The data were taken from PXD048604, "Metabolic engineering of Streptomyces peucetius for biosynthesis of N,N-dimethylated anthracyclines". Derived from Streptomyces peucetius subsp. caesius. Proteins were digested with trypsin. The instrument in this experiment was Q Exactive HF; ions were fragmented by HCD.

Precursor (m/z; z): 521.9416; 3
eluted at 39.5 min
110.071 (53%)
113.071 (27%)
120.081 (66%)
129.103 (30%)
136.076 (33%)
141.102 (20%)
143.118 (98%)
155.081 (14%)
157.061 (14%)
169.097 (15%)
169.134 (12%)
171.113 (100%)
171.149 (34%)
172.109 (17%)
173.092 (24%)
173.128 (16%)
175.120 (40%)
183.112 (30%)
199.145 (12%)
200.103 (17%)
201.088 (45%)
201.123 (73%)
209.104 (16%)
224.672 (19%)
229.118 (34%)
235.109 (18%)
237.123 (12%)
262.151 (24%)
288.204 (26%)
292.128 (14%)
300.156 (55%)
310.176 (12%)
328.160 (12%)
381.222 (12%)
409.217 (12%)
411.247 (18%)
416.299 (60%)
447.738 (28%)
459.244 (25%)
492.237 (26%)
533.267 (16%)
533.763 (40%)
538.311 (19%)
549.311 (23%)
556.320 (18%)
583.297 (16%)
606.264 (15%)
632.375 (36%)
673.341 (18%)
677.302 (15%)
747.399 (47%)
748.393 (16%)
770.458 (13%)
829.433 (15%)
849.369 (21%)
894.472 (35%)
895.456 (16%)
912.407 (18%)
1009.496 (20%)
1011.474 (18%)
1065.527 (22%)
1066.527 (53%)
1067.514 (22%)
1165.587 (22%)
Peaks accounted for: 416.299 is y3 +LRK | 632.375 is y5 +TD | 747.399 is y6 +D | 894.472 is y7 +F | 447.738 is y7++ | 1009.496 is y8 +N[Deamidated] | 1066.527 is y9 +G | 533.763 is y9++ | 1165.587 is y10 +V | 583.297 is y10++ | 171.113 is b2 +VA | 300.156 is b3 +E | 129.103 is y1-H2O | 143.118 is a2 | 120.081 is immonium F
Candidates:
  VAEVVGN[Deamidated]FDTDLRK 99%
PTMs: deamidation on N7
Calculated mass: 1562.7940 Da
Precursor mass error: +5.7 ppm
Explained intensity: 40%
Bond coverage: 9 of 13
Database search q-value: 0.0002
Observed mass: 1562.803 Da